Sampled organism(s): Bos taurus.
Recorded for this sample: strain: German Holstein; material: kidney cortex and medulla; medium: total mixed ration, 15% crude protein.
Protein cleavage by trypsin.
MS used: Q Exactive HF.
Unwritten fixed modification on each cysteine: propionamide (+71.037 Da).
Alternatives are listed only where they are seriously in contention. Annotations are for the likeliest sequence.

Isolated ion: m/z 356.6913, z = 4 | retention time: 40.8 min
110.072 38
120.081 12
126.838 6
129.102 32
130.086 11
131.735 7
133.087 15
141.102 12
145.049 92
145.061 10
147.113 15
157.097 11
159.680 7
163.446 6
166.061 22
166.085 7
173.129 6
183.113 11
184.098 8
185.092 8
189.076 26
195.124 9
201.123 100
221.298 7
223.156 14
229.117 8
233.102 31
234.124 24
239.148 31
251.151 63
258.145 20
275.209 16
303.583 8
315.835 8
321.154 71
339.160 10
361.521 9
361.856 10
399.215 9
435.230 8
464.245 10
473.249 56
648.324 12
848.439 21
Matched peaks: 147.113 [y1 +K], 275.209 [y2 +K], 648.324 [y5 +DEE], 848.439 [y7 +SL], 473.249 [y8^2 +P], 315.835 [y8^3], 361.521 [y9^3 +H], 399.215 [y10^3 +L], 229.117 [b2 +DL], 129.102 [y1-18], 130.086 [y1-17], 258.145 [y4-18^2], 464.245 [y8-18^2], 201.123 [a2], 110.072 [imm. H], 361.856 [y9^3 isotope]
Best match: DLLHPSLDEEKK
Estimated confidence: 0.99
Could also be: nothing close
Chemical formula: C62H102N16O22 | Bonds covered: 7 of 11 | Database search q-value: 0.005 | Precursor neutral mass: 1422.736 Da | Residues whose order the peaks leave open: D1-L2, S6-L7, D8-E10